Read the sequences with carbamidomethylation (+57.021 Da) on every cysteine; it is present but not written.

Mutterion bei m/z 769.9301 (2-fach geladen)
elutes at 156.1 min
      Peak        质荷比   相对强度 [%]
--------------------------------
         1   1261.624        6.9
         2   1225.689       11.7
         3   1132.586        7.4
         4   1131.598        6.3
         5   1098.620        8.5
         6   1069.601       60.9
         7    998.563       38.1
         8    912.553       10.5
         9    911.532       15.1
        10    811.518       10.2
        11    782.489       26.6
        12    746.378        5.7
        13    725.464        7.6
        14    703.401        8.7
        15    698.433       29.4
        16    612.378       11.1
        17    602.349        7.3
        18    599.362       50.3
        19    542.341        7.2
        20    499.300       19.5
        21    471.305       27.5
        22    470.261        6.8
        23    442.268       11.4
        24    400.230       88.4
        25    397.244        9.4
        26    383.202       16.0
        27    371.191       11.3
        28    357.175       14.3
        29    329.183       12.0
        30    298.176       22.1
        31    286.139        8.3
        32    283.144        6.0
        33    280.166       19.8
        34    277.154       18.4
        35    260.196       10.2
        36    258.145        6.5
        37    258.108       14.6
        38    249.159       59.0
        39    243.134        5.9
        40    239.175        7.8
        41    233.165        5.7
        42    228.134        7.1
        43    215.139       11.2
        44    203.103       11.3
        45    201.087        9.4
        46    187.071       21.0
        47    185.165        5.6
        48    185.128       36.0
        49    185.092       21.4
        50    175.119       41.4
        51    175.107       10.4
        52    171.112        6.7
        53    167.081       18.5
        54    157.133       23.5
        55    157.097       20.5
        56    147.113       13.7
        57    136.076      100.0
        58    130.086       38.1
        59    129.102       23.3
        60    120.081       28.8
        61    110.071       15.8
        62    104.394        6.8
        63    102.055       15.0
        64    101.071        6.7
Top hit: LAEGVASEGLLVPQR, probability 99%
Mods: none; Chemical formula: C67H115N19O22; Theoretical neutral mass: 1537.8464 Da; Precursor mass error: -0.5 ppm; Matched intensity: 41%; Bond coverage: 12 of 14; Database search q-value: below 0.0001; Protein: Acriflavine resistance protein A (acrA, A0ABR4RF11); Species: Bordetella bronchiseptica; Order not fixed by the main ion series: L1-A2, P13-Q14
Peak annotations: 175.119 -> y1 +R, 400.230 -> y3 +PQ, 499.300 -> y4 +V, 612.378 -> y5 +L, 725.464 -> y6 +L, 782.489 -> y7 +G, 911.532 -> y8 +E, 998.563 -> y9 +S, 1069.601 -> y10 +A, 1225.689 -> y12 +GV, 185.128 -> b2 +LA, 371.191 -> b4 +EG, 470.261 -> b5 +V, 383.202 -> y3-NH3, 157.133 -> a2, 442.268 -> a5, 228.134 -> int. GVA, 258.108 -> int. AEG, 258.145 -> int. VAS, 286.139 -> int. EGV, 357.175 -> int. AEGV, 101.071 -> Imm-Q, 102.055 -> Imm-E
Probably mixed in: TTPSIVAYM[Oxidation]DDGETLVGAPAKR (3+, m/z 770.05): 203.103 -> b2, 471.305 -> y4, 542.341 -> y5, 599.362 -> y6, 698.433 -> y7, 811.518 -> y8, 1098.620 -> y11

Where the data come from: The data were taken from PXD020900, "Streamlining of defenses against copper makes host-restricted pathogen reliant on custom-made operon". The sample analysed here came from Bordetella bronchiseptica. Proteolysis: trypsin. MS instrument: Q Exactive.